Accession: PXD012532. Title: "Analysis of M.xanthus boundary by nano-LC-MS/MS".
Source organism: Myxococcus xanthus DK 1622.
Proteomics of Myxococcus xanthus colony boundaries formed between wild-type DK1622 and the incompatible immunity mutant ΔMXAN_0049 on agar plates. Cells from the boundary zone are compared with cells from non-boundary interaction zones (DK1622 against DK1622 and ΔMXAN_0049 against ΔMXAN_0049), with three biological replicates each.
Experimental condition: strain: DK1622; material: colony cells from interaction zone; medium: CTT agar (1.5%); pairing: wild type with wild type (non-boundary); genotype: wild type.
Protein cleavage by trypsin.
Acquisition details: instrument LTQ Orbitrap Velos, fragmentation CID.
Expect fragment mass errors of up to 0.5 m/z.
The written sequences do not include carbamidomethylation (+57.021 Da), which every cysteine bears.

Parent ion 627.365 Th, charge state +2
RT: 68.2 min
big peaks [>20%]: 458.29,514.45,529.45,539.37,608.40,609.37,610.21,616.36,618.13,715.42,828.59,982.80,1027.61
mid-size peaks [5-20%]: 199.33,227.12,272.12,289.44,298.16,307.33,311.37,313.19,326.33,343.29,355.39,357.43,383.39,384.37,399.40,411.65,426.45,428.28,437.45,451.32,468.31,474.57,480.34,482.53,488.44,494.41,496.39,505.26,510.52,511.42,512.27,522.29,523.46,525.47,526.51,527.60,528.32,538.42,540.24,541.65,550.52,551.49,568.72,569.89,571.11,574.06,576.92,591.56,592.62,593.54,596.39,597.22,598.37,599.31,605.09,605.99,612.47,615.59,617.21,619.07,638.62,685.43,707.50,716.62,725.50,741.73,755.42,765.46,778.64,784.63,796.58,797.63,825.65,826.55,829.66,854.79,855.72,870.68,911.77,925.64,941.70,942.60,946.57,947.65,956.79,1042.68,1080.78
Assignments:
a2 199.33
b2 227.12
y2 272.12
b3 298.16
y3-NH3 326.33
y3 343.29
b4 426.45
y4 458.29
a5 or y5-H2O 511.42
y10^2+ 514.45
b5-NH3 522.29
y5 529.45
b5 539.37
b5 iso1 540.24
y11^2+ 571.11
y6-H2O 598.37
y6-NH3 599.31
y6 616.36
y6 iso1 617.21
parent-H2O^2+ 618.13
b6 638.62
b7-H2O 707.50
y7 715.42
b7 725.50
b8-H2O 778.64
b8 796.58
b8 iso1 797.63
y8 828.59
y8 iso1 829.66
b9 911.77
y9 956.79
b10 982.80
y10 1027.61
Top hit: LLAQLVSADAPR 0.99
PTMs: none
Monoisotopic mass: 1252.7139 Da
Matched intensity: 57%
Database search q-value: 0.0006
Species: Myxococcus xanthus
Specificity: one end was not made by the enzyme
Order taken from the database: P11-R12